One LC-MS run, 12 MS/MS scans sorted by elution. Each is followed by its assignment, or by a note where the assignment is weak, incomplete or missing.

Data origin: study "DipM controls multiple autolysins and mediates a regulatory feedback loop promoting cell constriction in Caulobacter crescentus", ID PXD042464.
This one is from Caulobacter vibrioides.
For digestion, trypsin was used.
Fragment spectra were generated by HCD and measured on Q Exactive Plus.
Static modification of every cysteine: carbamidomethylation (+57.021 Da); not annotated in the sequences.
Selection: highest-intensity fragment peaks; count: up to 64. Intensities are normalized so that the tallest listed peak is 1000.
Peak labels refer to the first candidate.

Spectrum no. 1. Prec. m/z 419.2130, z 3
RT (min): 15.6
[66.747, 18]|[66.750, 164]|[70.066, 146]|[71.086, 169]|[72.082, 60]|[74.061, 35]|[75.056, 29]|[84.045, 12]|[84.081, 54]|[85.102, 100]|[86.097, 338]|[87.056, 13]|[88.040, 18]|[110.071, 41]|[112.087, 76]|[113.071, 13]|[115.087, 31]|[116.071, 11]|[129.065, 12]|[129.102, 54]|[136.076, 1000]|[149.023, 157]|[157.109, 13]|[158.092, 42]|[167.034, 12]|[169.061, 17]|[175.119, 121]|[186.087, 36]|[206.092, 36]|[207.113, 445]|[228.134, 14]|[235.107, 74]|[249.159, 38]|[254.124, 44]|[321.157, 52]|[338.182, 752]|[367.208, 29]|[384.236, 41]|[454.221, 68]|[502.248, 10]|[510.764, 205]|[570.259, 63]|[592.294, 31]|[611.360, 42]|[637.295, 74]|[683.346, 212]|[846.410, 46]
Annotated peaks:
- Imm-P, 70.066
- Imm-L/I, 86.097
- Imm-N, 87.056
- Imm-D, 88.040
- Imm-R-NH3, 112.087
- Imm-Y, 136.076
- y1-H2O, 157.109
- y1-NH3, 158.092
- y1, 175.119
- a2, 207.113
- int(LN), 228.134
- b2, 235.107
- y2-NH3, 321.157
- y2, 338.182
- int(LNR), 384.236
- y7++, 454.221
- y8-NH3++, 502.248
- y8++, 510.764
- y9++, 592.294
- y5, 637.295
Peptide call: AYLNRPSDYR at M+1
Certainty: high, 99%
Order not fixed by the main ion series: N4-R5, P6-D8

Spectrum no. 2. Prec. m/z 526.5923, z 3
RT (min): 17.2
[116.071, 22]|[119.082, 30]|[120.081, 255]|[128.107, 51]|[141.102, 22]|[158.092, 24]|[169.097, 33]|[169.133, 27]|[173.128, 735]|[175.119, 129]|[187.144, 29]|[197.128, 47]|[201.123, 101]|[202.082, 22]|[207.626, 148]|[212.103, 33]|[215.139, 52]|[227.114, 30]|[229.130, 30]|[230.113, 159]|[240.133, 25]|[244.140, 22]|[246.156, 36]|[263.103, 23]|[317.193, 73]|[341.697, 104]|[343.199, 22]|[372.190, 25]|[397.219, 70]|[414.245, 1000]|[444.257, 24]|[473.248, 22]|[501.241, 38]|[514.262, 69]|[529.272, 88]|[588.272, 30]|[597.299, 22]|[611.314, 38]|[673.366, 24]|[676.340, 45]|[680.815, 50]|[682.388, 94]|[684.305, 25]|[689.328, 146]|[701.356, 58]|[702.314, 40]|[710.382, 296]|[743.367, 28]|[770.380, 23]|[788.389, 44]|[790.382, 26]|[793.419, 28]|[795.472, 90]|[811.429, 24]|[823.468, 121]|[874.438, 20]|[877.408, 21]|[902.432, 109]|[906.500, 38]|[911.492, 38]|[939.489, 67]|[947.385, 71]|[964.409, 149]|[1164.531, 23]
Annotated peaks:
- Imm-F, 120.081
- int(PA-CO), 141.102
- y1-NH3, 158.092
- int(PA), 169.097
- a2, 173.128
- y1, 175.119
- b2, 201.123
- int(SN), 202.082
- y4++, 207.626
- y2-NH3, 229.130
- int(PAA), 240.133
- int(SR), 244.140
- y2, 246.156
- int(FD), 263.103
- y3, 317.193
- y4-NH3, 397.219
- y4, 414.245
- b4, 444.257
- int(SRQE), 501.241
- y5, 529.272
- a6, 673.366
- y6, 676.340
- y12-NH3++, 680.815
- y12++, 689.328
- b6, 701.356
- b7-H2O, 770.380
- b7, 788.389
- y7, 790.382
- a8, 874.438
- y8, 877.408
- b8, 902.432
- b10, 1164.531
Peptide call: SISRQESNFDPAAR
Certainty: high, 99%
Mass error: -2.7 ppm
Order not fixed by the main ion series: S1-I2, S3-R4, Q5-E6

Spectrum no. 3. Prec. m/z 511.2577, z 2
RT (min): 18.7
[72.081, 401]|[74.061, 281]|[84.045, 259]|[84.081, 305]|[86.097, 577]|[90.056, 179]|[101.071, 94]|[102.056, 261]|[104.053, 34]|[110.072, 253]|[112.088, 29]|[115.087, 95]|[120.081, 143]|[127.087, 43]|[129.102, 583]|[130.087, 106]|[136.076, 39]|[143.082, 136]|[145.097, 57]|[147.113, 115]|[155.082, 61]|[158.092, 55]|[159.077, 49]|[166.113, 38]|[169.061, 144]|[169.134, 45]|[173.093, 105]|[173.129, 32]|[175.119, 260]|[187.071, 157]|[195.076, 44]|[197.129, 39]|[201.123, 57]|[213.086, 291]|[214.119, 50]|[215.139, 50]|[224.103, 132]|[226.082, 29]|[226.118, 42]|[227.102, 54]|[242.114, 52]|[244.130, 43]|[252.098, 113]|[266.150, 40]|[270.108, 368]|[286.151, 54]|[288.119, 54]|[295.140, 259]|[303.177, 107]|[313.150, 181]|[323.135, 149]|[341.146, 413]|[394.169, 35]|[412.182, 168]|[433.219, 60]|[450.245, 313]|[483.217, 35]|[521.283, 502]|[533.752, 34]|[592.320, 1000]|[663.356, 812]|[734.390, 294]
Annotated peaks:
- Imm-T, 74.061
- Imm-E-H2O, 84.045
- a1, 102.056
- Imm-R-NH3, 112.088
- int(AA-CO), 115.087
- Imm-F, 120.081
- int(AA), 143.082
- int(TA-CO), 145.097
- int(TA-H2O), 155.082
- y1-NH3, 158.092
- a2, 159.077
- b2-H2O, 169.061
- int(TA), 173.093
- y1, 175.119
- b2, 187.071
- int(AAA), 214.119
- int(TAA-H2O), 226.118
- int(TAA), 244.130
- b3-H2O, 270.108
- y3-NH3, 286.151
- b3, 288.119
- y3, 303.177
- b4-H2O, 341.146
- b5-H2O, 412.182
- y4-NH3, 433.219
- y4, 450.245
- b6-H2O, 483.217
- y5, 521.283
- y6, 592.320
- y7, 663.356
- y8, 734.390
Peptide call: EGTAAAAFGAR
Certainty: high, 99%
Mass error: +1.9 ppm
Order not fixed by the main ion series: E1-G2, G9-A10

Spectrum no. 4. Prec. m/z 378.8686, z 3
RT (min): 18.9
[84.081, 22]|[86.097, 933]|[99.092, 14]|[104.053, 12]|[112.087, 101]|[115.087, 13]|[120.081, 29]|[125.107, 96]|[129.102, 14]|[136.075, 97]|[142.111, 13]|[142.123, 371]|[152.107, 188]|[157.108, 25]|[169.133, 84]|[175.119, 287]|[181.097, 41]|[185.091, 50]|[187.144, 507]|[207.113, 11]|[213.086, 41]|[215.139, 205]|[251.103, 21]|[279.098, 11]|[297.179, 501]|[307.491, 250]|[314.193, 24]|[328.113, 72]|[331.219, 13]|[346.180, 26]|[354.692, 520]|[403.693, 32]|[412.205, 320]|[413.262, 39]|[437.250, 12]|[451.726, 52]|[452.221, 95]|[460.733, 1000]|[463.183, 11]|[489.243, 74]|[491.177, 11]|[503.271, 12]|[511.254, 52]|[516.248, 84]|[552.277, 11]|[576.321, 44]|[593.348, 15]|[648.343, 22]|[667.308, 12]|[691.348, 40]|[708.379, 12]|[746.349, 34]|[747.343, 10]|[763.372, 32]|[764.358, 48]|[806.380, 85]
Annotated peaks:
- Imm-L/I, 86.097
- Imm-R-NH3, 112.087
- Imm-Y, 136.075
- y1-H2O, 157.108
- y1, 175.119
- int(PD-CO), 185.091
- a2, 187.144
- int(PD), 213.086
- b2, 215.139
- int(DY-CO), 251.103
- int(DY), 279.098
- y4++, 297.179
- y7+++, 307.491
- y2-NH3, 314.193
- int(PDD), 328.113
- y2, 331.219
- y5-NH3++, 346.180
- y5++, 354.692
- y6-NH3++, 403.693
- y6++, 412.205
- y3-NH3, 413.262
- y7-H2O++, 451.726
- y7-NH3++, 452.221
- y7++, 460.733
- int(PDDY), 491.177
- y8++, 511.254
- y4-NH3, 576.321
- y4, 593.348
- y5-NH3, 691.348
- y5, 708.379
- int(PDDYVR), 746.349
- y6-NH3, 806.380
Peptide call: LTPDDYVRR
Certainty: high, 99%
Mass error: +0.9 ppm
Order not fixed by the main ion series: Y6-V7

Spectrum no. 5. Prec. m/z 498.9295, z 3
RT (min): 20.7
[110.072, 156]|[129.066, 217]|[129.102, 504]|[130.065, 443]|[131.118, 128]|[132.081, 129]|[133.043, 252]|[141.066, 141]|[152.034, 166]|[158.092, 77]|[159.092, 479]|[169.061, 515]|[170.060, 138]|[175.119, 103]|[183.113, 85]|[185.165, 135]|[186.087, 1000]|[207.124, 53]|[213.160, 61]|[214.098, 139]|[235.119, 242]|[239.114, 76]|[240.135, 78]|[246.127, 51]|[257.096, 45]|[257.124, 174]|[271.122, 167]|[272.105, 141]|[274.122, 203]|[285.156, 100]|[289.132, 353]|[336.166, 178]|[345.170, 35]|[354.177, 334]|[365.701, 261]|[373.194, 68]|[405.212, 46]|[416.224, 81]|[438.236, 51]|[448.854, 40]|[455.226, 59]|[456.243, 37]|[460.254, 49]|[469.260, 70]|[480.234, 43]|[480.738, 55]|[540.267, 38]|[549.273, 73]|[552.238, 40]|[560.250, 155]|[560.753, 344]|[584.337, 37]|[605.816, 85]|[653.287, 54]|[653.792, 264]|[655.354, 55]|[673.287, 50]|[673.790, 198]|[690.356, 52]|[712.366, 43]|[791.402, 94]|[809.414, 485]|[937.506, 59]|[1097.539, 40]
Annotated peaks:
- Imm-H, 110.072
- y2++, 129.066
- Imm-C(cam), 133.043
- a2, 158.092
- b2-NH3, 169.061
- b2, 186.087
- y2-H2O, 239.114
- y2, 257.124
- b3, 285.156
- y3-H2O, 336.166
- y3, 354.177
- int(VLC), 373.194
- y8++, 405.212
- y4, 455.226
- int(PGSIT), 456.243
- y9-H2O++, 460.254
- y9++, 469.260
- y10++, 549.273
- y11++, 605.816
- y12++, 655.354
- y7, 712.366
- y8-H2O, 791.402
- y8, 809.414
- y9, 937.506
- y10, 1097.539
Peptide call: GQVLCKPGSITPHT
Certainty: high, 99%
Mass error: +0.4 ppm
Order not fixed by the main ion series: G1-Q2, G8-I10, H13-T14

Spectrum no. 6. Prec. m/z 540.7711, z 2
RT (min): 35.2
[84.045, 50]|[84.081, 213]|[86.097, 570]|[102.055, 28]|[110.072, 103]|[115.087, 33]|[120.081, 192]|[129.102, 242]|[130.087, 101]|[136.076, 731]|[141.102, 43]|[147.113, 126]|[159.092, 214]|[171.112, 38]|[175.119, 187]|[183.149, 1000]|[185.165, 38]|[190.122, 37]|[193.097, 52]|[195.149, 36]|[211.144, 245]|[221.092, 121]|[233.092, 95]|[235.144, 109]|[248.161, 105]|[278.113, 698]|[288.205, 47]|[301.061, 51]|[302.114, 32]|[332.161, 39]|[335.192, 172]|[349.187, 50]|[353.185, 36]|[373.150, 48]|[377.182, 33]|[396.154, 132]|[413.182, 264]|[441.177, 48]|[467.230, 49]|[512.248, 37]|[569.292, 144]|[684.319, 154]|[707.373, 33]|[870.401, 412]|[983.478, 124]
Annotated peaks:
- Imm-K-NH3, 84.081
- Imm-L/I, 86.097
- y1-H2O, 129.102
- y1-NH3, 130.087
- Imm-Y, 136.076
- y1, 147.113
- Imm-W, 159.092
- a2, 183.149
- b2, 211.144
- y2, 248.161
- int(WD), 302.114
- y3, 335.192
- int(WDA), 373.150
- b4, 512.248
- y5, 569.292
- y6, 684.319
- y7, 870.401
- y8, 983.478
Peptide call: PLWDAYSTK
Certainty: high, 99%
Mass error: -1.0 ppm
Order not fixed by the main ion series: A5-Y6

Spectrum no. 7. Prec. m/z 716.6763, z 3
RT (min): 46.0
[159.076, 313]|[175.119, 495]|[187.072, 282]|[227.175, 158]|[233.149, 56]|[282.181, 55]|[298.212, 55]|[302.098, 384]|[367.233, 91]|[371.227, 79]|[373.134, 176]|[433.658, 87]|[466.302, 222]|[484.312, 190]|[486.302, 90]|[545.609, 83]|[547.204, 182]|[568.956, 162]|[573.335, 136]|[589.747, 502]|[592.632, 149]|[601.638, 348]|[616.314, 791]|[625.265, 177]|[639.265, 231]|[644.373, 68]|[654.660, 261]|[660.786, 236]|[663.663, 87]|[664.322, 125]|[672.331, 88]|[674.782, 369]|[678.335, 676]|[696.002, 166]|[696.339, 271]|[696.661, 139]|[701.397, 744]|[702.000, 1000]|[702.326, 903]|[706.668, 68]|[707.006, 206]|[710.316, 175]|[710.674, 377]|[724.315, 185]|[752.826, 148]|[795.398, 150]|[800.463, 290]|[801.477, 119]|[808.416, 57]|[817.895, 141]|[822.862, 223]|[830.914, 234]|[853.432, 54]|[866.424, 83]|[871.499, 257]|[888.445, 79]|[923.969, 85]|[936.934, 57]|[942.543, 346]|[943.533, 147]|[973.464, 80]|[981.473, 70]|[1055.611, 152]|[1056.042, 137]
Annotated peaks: -
Peptide call: unidentified

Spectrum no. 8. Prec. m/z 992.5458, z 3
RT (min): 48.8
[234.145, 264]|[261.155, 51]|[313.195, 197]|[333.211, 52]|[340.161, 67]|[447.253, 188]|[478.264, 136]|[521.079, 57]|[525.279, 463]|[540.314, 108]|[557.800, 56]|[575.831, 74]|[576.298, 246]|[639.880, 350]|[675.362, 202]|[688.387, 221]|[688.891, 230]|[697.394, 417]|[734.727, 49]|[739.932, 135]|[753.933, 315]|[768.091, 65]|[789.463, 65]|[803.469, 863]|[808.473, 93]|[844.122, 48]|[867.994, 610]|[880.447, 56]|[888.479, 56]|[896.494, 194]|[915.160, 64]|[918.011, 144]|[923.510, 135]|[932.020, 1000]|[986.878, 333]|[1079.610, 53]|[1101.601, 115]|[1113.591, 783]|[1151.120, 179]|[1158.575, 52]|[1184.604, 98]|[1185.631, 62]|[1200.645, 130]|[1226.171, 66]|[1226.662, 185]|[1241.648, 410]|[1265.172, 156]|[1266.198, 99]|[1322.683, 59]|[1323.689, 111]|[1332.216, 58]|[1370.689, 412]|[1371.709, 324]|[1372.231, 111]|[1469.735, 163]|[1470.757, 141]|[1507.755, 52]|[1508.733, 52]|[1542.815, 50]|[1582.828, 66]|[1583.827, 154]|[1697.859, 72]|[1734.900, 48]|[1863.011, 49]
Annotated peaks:
- y2, 234.145
- b3, 313.195
- y3, 333.211
- int(PQN), 340.161
- y4, 447.253
- b5, 525.279
- b10++, 540.314
- b11++, 575.831
- y5, 576.298
- b12++, 639.880
- y6, 675.362
- b13-H2O++, 688.387
- b13-NH3++, 688.891
- b13++, 697.394
- b14++, 753.933
- b15++, 803.469
- b8, 808.473
- b16++, 867.994
- y8, 888.479
- b17++, 896.494
- b18-NH3++, 923.510
- b18++, 932.020
- p-NH3+++, 986.878
- b10, 1079.610
- b21++, 1101.601
- y10, 1113.591
- b22++, 1151.120
- y11, 1184.604
- b23++, 1200.645
- y23++, 1226.171
- y23++ iso1, 1226.662
- y12, 1241.648
- b24++, 1265.172
- y25-NH3++, 1323.689
- y25++, 1332.216
- y13, 1370.689
- y14, 1469.735
- y15, 1582.828
- y16, 1697.859
- b18, 1863.011
Peptide call: GVRPDLGLK[Methyl]EAKDLVEGAPQNVVENVSK
Certainty: low, 60%
Could also be: GVRPDLGLKE[Methyl]AKDLVEGAPQNVVENVSK (very low, 30%)
Localization is not certain.

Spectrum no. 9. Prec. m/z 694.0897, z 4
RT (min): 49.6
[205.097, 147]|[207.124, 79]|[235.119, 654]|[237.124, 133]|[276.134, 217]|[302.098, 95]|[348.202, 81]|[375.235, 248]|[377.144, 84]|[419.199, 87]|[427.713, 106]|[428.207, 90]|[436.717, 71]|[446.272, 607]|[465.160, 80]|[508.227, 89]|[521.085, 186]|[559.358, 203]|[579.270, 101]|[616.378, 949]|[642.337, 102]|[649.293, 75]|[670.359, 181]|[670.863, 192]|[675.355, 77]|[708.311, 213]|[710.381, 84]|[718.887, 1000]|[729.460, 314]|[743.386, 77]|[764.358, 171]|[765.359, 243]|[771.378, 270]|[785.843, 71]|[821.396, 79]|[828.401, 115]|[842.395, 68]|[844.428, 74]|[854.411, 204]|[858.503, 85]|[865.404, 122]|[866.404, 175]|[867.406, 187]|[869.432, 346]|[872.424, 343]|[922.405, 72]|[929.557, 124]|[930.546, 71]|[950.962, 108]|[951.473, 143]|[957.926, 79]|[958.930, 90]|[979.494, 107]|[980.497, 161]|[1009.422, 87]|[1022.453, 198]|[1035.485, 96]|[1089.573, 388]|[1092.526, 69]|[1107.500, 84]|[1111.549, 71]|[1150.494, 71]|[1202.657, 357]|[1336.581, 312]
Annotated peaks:
- int(PH-CO), 207.124
- int(PH), 235.119
- int(GED), 302.098
- int(PHL), 348.202
- y3, 375.235
- b7-H2O++, 427.713
- b7-NH3++, 428.207
- b7++, 436.717
- y4, 446.272
- int(YGED), 465.160
- y5, 559.358
- int(PHLCA), 579.270
- y6, 616.378
- b5, 642.337
- y12++, 670.359
- y12++ iso1, 670.863
- b12-H2O++, 708.311
- y13-NH3++, 710.381
- y13++, 718.887
- y7, 729.460
- a6, 743.386
- b6, 771.378
- b13++, 785.843
- b14++, 842.395
- a7, 844.428
- b7-H2O, 854.411
- y8, 858.503
- y16++, 869.432
- b7, 872.424
- b15++, 922.405
- y17++, 950.962
- b16++, 957.926
- b17++, 1022.453
- b8, 1035.485
- y10, 1089.573
- b19++, 1107.500
- y11, 1202.657
- b11, 1336.581
Peptide call: WGRIEETYGEDPHLCAEIGLASIR at M+1
Certainty: high, 99%
Order not fixed by the main ion series: W1-E5, G9-D11, S22-R24

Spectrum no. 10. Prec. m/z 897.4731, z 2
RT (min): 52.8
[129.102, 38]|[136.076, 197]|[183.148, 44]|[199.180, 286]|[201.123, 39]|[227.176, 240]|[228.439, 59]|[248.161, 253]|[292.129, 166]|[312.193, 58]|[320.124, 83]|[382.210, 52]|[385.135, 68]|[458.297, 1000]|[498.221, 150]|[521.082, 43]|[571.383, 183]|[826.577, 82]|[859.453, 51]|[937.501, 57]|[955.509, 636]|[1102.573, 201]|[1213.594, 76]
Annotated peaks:
- y1-H2O, 129.102
- Imm-Y, 136.076
- a2, 199.180
- int(LS), 201.123
- b2, 227.176
- y2, 248.161
- int(YQ), 292.129
- int(PIT), 312.193
- int(PGDD), 385.135
- y4, 458.297
- int(PGDDI), 498.221
- y5, 571.383
- y9-H2O, 937.501
- y9, 955.509
- y10, 1102.573
Peptide call: LLSSYQFPGDDIPITK
Certainty: fairly high, 90%
Mass error: +3.9 ppm
Order not fixed by the main ion series: S3-Q6, P8-D11, P13-I14, T15-K16

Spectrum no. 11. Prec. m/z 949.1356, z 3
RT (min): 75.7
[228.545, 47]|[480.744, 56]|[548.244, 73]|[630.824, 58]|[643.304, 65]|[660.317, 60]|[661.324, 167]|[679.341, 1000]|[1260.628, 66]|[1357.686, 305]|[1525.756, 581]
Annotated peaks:
- b5, 548.244
- y11++, 630.824
- b6-H2O, 643.304
- int(PMVANF), 660.317
- b6, 661.324
- y12++, 679.341
- y11, 1260.628
- y12, 1357.686
- y14, 1525.756
Peptide call: M[Oxidation]DTLALPMVANFPAPPTEEASTAIWR
Certainty: low, 60%

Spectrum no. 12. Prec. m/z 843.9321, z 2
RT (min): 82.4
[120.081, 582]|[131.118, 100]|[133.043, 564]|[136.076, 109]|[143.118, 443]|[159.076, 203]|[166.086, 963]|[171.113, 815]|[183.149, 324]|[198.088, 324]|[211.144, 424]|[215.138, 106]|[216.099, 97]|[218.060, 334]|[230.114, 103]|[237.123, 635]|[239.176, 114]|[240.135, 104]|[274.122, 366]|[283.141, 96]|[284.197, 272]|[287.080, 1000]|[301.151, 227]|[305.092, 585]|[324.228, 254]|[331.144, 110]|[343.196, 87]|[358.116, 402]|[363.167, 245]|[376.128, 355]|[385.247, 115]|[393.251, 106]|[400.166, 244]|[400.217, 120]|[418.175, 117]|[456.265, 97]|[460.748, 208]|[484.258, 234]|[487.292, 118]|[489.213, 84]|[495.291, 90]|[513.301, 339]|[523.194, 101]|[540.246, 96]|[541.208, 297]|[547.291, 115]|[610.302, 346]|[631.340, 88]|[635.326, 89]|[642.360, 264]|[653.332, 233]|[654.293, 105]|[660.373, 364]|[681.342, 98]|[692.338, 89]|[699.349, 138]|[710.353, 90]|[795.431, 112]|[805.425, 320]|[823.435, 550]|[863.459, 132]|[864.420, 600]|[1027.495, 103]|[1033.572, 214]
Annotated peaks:
- Imm-F, 120.081
- Imm-C(cam), 133.043
- Imm-Y, 136.076
- a2, 143.118
- int(TG), 159.076
- y1, 166.086
- b2, 171.113
- int(PI-CO), 183.149
- int(GSA-H2O), 198.088
- int(PI), 211.144
- int(LT), 215.138
- int(GSA), 216.099
- int(CG), 218.060
- int(TGA), 230.114
- y2, 237.123
- int(LC), 274.122
- b3, 284.197
- int(CGS-H2O), 287.080
- int(CGS), 305.092
- int(PIL), 324.228
- int(LCG), 331.144
- int(LTGA), 343.196
- y4-H2O, 363.167
- int(CGSA), 376.128
- b4, 385.247
- int(LCGS), 418.175
- int(PILC), 484.258
- int(YPIL), 487.292
- b6-H2O, 495.291
- b6, 513.301
- y5-H2O, 523.194
- y5, 541.208
- b7-H2O, 642.360
- y6, 654.293
- b7, 660.373
- b8-H2O, 805.425
- b8, 823.435
- y9, 1027.495
- b10, 1033.572
Peptide call: AVLTGAFYPILCGSAF
Certainty: high, 99%
Mass error: +0.6 ppm
Order not fixed by the main ion series: A1-V2, G5-A6, P9-I10, C12-S14